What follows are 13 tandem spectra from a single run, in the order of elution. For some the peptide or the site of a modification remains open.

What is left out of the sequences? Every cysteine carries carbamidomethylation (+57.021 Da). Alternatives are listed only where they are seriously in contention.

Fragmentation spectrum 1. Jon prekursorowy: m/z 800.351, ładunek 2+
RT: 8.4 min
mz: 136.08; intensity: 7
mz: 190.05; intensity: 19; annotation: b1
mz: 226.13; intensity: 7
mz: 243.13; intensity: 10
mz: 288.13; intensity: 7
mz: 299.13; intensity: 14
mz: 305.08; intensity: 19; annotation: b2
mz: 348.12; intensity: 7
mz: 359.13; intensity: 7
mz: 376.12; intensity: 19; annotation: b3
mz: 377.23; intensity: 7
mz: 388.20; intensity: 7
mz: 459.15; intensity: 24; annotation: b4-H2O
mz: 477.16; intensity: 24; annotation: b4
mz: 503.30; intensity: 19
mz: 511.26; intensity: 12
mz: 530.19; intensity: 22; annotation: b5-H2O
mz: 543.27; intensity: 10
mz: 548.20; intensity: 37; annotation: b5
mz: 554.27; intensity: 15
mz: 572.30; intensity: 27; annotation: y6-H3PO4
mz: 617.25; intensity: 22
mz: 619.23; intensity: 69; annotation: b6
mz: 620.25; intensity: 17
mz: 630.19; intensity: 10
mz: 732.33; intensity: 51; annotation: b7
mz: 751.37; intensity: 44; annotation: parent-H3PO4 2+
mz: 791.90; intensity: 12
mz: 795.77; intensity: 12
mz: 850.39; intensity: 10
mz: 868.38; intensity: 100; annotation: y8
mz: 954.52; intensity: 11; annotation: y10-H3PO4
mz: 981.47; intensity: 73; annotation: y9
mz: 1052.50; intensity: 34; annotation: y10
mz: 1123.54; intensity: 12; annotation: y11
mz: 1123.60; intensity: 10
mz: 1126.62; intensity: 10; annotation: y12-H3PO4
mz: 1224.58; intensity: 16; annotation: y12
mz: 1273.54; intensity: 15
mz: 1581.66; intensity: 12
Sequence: [Acetyl]-M[Oxidation]DATAALPTS[Phospho]PSATK, probability 0.40 / [Acetyl]-M[Oxidation]DATAALPTSPSAT[Phospho]K, probability 0.30 / [Acetyl]-M[Oxidation]DATAALPTSPS[Phospho]ATK, probability 0.25
Observed mass: 1598.687 Da

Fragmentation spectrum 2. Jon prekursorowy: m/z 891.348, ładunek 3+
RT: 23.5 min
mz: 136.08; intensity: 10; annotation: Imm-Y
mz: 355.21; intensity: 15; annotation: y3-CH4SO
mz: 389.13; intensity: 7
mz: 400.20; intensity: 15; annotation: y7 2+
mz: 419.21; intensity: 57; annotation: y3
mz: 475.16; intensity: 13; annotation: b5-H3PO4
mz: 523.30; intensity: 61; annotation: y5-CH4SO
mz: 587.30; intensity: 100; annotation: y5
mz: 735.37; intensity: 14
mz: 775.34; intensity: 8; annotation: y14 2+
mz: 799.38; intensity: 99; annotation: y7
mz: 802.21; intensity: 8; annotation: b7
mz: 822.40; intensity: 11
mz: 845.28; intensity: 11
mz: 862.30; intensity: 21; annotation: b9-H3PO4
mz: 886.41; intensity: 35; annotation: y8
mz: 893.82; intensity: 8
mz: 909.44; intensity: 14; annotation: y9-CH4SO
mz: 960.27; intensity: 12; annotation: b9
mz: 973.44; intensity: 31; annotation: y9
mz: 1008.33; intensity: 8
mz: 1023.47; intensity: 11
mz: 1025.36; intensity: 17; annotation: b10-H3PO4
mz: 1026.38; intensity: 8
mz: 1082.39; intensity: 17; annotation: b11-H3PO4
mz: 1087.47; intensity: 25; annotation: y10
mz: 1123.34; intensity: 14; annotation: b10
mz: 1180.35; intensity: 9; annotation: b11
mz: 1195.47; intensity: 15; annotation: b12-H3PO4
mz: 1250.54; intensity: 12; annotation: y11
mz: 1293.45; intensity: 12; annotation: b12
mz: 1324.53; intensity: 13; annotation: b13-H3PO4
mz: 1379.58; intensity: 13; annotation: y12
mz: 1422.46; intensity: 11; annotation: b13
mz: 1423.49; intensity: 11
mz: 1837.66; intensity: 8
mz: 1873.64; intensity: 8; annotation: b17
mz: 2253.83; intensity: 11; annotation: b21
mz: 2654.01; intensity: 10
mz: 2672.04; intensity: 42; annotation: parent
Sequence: S[Phospho]GSNM[Oxidation]NDSAYGLEYNSSPDPAPM[Oxidation]R, probability 0.55 / SGS[Phospho]NM[Oxidation]NDSAYGLEYNSSPDPAPM[Oxidation]R, probability 0.40
Observed mass: 2671.022 Da

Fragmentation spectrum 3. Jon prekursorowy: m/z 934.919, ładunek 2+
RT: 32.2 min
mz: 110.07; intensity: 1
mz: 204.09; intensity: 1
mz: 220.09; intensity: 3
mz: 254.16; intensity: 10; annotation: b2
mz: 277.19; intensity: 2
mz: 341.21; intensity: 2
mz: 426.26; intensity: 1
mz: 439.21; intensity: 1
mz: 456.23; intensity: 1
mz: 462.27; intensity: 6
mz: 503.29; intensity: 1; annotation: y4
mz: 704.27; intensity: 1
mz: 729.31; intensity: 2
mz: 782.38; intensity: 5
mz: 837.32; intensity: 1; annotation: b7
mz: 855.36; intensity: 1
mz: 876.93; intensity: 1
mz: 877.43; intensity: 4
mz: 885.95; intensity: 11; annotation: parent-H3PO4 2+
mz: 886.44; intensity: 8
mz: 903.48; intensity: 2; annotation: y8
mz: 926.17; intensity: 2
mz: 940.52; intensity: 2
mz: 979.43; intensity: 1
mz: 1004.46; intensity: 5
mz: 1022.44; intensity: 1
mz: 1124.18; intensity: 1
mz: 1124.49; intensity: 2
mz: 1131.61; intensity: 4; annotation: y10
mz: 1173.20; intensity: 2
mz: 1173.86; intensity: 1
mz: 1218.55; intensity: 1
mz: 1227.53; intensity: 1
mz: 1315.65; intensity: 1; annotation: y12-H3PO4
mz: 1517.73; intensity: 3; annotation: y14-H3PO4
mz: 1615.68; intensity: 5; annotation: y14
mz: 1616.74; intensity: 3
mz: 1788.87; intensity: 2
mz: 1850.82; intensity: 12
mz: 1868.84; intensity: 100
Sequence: RPSDS[Phospho]DVESEALQVTR, probability 0.75 / RPS[Phospho]DSDVESEALQVTR, probability 0.15
Observed mass: 1867.823 Da

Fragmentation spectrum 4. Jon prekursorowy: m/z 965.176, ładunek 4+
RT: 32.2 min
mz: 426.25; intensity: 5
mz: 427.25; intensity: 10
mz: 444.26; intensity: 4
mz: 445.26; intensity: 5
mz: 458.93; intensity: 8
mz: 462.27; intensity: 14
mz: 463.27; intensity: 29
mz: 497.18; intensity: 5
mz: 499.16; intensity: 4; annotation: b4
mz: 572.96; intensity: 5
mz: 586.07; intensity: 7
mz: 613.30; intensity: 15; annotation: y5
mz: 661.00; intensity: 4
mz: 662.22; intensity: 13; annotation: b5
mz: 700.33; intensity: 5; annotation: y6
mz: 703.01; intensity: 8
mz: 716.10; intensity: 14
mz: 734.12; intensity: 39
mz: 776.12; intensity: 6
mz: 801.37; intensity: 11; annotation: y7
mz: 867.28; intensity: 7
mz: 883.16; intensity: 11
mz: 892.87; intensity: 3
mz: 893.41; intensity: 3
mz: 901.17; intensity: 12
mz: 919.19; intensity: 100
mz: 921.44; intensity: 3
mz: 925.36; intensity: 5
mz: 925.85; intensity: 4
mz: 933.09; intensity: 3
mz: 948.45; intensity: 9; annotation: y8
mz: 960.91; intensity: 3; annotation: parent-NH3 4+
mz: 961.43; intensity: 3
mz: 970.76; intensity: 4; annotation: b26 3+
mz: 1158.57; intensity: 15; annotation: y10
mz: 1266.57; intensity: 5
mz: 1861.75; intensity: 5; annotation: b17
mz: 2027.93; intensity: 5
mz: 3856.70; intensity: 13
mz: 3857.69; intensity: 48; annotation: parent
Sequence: [Acetyl]-M[Oxidation]DHGYPANQGPTPAHNDIHTQDDEPLFTSPPEDR, probability 0.60
Observed mass: 3856.675 Da

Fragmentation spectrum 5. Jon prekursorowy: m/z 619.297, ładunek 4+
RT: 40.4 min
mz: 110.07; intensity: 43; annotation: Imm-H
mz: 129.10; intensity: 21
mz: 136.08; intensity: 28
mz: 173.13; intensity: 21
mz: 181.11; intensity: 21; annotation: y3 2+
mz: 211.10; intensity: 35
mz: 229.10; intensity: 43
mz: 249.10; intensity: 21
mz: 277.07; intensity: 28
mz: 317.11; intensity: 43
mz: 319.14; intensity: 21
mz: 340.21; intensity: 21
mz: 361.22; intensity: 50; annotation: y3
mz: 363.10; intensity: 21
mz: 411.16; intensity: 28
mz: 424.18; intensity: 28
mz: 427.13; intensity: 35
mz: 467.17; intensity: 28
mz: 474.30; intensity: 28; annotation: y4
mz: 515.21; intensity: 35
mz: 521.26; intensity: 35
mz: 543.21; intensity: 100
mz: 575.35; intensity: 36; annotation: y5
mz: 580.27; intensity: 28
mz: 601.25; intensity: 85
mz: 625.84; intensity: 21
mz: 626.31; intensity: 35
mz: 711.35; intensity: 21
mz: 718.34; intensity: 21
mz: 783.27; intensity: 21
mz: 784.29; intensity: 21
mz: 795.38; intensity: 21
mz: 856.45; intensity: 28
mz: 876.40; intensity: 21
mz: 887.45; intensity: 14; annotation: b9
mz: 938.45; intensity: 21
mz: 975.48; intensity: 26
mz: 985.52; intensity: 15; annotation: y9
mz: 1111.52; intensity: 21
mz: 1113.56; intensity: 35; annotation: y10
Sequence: KDSSIGDLAS[Phospho]VAHQEGSHTISVR, probability 0.65 / KDSS[Phospho]IGDLASVAHQEGSHTISVR, probability 0.10 / KDS[Phospho]SIGDLASVAHQEGSHTISVR, probability 0.10
Observed mass: 2473.159 Da

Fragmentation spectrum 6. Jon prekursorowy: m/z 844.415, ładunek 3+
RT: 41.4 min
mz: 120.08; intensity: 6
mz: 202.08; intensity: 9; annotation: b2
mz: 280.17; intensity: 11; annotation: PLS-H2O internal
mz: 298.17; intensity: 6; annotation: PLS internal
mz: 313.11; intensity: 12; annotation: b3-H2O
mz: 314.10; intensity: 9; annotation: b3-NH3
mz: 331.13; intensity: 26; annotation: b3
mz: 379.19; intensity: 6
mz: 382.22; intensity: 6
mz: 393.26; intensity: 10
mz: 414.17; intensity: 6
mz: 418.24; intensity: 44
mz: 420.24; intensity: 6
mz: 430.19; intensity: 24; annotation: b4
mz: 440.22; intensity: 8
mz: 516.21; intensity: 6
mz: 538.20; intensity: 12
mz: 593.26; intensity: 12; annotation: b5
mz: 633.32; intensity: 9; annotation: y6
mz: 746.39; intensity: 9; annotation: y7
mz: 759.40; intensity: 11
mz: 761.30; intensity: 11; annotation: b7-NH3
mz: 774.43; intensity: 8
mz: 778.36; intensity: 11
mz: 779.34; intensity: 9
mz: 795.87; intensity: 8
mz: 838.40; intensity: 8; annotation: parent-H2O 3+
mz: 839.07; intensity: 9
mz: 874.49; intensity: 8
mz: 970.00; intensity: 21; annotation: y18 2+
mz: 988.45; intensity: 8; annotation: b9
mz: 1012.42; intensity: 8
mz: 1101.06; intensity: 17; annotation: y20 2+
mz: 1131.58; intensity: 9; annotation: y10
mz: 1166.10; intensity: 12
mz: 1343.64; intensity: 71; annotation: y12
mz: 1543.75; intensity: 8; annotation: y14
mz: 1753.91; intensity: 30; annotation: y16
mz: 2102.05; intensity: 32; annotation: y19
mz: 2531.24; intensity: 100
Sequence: NSEVYNAPLSIPDQEQIGEDGKK, probability 0.90
Bonds covered: 10 of 22 | Observed mass: 2530.223 Da | Order taken from the database: N1-S2, N6-A7, P8-L9, S10-I11, P12-D13, Q14-Q16, G18-K23

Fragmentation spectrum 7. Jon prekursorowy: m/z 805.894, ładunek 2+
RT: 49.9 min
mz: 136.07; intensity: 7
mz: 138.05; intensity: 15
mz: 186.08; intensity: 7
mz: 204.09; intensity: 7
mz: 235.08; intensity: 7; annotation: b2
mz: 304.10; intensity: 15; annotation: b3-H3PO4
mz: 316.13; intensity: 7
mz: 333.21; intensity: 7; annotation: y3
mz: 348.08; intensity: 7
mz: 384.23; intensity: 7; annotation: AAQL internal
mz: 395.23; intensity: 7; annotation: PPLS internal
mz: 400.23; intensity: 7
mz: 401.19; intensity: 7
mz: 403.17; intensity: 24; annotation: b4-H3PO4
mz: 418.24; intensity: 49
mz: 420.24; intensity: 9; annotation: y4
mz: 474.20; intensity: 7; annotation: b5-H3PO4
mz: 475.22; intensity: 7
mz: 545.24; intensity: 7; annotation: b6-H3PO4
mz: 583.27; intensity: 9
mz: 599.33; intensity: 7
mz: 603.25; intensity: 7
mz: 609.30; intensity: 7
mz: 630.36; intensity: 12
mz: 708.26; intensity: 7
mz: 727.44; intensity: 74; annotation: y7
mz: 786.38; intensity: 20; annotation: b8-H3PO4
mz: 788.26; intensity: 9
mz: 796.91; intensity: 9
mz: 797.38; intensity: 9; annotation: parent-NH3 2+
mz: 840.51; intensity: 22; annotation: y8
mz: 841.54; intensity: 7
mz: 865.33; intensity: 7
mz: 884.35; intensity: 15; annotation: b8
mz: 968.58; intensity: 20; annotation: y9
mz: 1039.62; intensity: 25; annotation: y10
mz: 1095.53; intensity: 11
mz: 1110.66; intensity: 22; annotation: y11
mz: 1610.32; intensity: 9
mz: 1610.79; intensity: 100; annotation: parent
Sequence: SM[Oxidation]S[Phospho]VAAQLPPLSSVK, probability 0.70 / S[Phospho]M[Oxidation]SVAAQLPPLSSVK, probability 0.25
Observed mass: 1609.773 Da

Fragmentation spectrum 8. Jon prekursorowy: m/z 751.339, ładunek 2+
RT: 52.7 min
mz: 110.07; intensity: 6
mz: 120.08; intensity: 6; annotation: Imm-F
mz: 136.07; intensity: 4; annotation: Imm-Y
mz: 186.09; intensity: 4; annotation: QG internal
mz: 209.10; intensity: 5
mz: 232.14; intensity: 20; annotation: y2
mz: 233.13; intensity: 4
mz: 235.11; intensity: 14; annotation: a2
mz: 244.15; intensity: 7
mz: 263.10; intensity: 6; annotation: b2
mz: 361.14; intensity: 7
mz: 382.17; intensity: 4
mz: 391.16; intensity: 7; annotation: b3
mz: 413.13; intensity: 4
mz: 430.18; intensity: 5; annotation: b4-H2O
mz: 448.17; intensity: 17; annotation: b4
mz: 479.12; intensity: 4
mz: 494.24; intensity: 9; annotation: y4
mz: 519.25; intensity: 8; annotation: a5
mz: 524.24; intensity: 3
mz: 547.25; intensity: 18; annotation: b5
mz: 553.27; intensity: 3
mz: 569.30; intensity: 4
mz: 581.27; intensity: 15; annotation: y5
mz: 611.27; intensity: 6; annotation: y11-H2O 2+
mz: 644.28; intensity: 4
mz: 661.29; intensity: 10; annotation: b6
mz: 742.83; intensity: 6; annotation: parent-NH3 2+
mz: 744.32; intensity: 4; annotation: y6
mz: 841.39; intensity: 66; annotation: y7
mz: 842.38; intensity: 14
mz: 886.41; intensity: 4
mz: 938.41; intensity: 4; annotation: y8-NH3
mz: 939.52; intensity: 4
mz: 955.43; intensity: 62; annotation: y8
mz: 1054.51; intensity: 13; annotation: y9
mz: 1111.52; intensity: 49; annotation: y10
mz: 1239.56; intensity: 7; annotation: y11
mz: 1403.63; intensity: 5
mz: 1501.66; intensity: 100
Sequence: DFQGVNPYSFDGR, probability 0.99
Bonds covered: 9 of 12 | Observed mass: 1500.663 Da | Order taken from the database: D1-F2, F10-D11, G12-R13

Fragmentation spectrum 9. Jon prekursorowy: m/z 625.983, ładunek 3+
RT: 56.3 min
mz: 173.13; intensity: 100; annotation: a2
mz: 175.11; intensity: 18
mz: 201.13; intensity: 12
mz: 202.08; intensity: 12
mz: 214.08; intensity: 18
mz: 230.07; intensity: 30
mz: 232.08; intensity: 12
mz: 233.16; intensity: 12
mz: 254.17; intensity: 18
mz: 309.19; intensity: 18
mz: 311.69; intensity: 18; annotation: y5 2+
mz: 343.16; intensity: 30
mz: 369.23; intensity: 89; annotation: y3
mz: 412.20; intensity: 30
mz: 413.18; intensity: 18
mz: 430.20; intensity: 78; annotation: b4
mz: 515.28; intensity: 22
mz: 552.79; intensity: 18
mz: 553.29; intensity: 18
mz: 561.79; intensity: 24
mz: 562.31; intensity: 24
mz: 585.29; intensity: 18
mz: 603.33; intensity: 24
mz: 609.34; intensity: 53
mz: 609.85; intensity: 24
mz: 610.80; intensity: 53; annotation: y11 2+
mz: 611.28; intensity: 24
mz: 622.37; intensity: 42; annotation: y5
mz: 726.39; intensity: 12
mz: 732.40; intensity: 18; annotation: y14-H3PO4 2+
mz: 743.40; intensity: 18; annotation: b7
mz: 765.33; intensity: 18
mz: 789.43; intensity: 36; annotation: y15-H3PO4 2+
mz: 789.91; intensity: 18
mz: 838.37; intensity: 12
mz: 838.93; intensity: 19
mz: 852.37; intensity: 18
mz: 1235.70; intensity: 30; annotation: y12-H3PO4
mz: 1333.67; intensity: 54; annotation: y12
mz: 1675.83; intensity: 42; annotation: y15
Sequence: SLNDIISSGLSS[Phospho]PRPPR, probability 0.85 / SLNDIISSGLS[Phospho]SPRPPR, probability 0.05
Bonds covered: 7 of 16 | Observed mass: 1874.927 Da | Order taken from the database: S1-L2, N3-D4, S8-S12, P13-R14, P15-R17

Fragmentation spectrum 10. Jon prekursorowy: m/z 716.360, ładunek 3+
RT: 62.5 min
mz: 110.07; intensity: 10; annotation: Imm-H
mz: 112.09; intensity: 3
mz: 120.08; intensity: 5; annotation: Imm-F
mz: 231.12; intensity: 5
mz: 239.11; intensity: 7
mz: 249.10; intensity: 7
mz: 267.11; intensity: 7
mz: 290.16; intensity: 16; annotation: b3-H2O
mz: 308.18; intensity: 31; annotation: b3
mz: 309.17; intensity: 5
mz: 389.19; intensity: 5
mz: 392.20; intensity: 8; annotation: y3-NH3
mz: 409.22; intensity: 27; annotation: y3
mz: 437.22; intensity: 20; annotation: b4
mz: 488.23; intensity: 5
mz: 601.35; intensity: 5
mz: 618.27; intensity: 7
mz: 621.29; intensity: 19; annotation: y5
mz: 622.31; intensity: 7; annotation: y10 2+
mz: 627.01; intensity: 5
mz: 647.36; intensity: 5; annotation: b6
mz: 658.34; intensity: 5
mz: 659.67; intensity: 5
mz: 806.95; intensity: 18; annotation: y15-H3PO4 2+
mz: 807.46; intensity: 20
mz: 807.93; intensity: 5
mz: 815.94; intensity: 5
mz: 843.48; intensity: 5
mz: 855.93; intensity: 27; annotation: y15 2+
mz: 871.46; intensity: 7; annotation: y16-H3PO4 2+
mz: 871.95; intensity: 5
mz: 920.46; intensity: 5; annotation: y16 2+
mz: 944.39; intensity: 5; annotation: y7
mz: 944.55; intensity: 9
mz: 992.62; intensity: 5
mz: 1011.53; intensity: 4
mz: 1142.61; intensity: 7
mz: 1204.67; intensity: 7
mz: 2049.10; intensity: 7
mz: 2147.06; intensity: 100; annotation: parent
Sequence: GLHEPLLGSSLVRS[Phospho]PDFSR, probability 0.75 / GLHEPLLGSS[Phospho]LVRSPDFSR, probability 0.10
Observed mass: 2146.058 Da

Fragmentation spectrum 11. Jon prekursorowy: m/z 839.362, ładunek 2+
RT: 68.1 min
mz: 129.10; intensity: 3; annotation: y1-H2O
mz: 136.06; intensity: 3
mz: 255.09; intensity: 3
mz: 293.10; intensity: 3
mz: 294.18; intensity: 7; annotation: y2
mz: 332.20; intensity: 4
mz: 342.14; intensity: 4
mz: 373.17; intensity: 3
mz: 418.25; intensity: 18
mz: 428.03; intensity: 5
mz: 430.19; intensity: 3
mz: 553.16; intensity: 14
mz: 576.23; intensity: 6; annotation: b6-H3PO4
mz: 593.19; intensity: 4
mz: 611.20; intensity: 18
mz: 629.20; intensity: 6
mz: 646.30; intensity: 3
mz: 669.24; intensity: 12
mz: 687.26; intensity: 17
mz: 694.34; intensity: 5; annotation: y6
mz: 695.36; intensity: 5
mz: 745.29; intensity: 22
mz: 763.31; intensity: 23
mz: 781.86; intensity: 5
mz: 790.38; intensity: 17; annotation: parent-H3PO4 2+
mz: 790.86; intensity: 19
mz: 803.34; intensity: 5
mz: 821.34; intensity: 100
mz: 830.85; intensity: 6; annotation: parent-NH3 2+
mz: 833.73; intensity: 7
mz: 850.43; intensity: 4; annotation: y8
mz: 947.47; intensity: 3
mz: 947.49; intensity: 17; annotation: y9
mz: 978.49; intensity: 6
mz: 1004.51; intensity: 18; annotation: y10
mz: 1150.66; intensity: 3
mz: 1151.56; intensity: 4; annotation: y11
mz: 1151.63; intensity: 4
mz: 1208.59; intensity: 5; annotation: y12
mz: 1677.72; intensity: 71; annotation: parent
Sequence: T[Phospho]NSSGFGPGVDADVFK, probability 0.35 / TNS[Phospho]SGFGPGVDADVFK, probability 0.30 / TNSS[Phospho]GFGPGVDADVFK, probability 0.25
Observed mass: 1676.709 Da

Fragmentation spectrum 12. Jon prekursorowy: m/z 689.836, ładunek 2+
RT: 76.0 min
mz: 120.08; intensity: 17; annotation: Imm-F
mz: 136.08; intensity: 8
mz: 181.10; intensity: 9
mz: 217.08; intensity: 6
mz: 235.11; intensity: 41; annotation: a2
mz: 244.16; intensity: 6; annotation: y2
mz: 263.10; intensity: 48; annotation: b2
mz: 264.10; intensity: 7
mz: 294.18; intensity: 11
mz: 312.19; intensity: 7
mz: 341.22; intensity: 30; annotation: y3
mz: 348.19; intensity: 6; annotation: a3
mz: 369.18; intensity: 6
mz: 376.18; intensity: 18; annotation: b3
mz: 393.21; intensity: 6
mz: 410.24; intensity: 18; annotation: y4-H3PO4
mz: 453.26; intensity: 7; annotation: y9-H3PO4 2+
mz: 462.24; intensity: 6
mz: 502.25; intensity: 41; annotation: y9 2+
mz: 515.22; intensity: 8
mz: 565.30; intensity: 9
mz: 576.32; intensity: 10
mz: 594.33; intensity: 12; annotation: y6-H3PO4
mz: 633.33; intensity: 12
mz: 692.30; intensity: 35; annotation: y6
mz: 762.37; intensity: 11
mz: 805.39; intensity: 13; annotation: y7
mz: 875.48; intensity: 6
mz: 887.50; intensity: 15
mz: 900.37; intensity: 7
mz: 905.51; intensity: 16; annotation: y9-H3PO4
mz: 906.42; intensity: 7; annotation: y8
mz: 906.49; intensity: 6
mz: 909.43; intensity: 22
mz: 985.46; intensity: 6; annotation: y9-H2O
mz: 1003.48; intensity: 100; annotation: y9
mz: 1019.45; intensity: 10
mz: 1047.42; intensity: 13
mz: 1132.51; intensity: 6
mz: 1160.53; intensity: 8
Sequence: DFIPTLPSS[Phospho]PPK, probability 0.90 / DFIPTLPS[Phospho]SPPK, probability 0.10
Bonds covered: 7 of 11 | Observed mass: 1377.657 Da | Order taken from the database: D1-F2, P7-S9, P11-K12

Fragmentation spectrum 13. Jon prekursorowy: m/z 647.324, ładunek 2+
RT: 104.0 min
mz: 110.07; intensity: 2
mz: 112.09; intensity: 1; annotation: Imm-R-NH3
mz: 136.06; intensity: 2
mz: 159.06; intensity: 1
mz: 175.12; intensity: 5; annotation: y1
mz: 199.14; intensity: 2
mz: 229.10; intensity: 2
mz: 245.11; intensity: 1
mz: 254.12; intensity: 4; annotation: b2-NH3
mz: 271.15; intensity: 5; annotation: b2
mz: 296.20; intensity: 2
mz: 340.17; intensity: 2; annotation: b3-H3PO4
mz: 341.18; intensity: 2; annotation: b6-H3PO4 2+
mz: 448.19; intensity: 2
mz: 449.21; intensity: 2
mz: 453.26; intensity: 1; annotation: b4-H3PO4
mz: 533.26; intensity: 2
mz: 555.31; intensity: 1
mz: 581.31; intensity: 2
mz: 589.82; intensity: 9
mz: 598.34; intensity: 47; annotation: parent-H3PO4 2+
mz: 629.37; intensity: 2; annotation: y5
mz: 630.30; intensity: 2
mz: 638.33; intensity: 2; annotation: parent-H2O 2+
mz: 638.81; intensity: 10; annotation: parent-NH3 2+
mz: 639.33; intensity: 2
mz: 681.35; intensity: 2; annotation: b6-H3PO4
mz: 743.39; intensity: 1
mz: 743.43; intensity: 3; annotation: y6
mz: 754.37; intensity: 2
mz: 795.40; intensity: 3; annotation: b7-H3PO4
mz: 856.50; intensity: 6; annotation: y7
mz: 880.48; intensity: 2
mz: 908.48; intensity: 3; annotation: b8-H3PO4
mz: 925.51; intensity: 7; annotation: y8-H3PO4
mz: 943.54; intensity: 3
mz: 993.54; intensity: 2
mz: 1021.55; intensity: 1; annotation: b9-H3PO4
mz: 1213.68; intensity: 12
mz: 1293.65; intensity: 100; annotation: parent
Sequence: NRS[Phospho]LNNNLLR, probability 0.99
Bonds covered: 5 of 9 | Observed mass: 1292.633 Da | Order taken from the database: N1-R2, N6-L9

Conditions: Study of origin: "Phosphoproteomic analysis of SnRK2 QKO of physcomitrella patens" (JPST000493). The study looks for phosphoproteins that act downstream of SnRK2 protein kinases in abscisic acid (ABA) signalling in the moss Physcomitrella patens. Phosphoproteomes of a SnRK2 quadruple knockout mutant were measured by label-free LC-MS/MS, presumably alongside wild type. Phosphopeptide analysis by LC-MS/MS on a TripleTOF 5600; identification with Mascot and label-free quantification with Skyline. Sample details: organism: Physcomitrella patens. Enzymatic digestion was performed using trypsin. The experiment used TripleTOF 5600 as its mass spectrometer.